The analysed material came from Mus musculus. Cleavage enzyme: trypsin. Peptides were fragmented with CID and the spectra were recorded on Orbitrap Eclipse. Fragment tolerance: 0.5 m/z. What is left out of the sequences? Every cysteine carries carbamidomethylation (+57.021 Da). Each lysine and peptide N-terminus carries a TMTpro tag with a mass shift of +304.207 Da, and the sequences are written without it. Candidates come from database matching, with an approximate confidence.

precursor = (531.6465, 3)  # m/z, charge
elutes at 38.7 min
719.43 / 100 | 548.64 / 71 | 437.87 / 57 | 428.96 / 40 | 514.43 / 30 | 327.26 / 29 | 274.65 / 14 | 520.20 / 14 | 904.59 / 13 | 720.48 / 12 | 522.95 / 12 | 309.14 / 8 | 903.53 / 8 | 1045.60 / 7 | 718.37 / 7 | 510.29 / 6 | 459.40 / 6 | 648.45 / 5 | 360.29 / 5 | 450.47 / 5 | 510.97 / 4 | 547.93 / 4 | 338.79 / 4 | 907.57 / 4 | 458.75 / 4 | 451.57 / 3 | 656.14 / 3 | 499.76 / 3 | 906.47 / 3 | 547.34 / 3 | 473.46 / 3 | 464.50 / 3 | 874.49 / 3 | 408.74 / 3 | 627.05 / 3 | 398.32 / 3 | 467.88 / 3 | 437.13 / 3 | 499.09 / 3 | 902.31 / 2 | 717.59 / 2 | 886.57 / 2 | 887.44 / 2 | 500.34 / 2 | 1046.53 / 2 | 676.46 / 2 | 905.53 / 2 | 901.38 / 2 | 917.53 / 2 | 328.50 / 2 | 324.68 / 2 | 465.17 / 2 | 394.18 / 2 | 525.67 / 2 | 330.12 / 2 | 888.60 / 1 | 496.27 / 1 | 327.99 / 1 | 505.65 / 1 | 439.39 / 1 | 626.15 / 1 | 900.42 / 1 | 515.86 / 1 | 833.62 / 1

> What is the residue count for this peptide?
Number of residues: 11.

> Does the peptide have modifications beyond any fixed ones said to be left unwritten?
None.

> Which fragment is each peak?
548.64 (y2 +PK); 274.65 (y2^2); 338.79 (y3^2 +Q); 874.49 (y5 +PT); 437.87 (y5^2); 473.46 (y6^2 +A); 648.45 (b5); 719.43 (b6 +A); 360.29 (b6^2); 408.74 (b7^2 +P); 459.40 (b8^2 +T); 1045.60 (b9 +Q); 428.96 (y5-H2O^2); 514.43 (b9-H2O^2); 720.48 (b6 13C); 1046.53 (b9 13C)

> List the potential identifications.
- AGGSAAPTQPK | 99%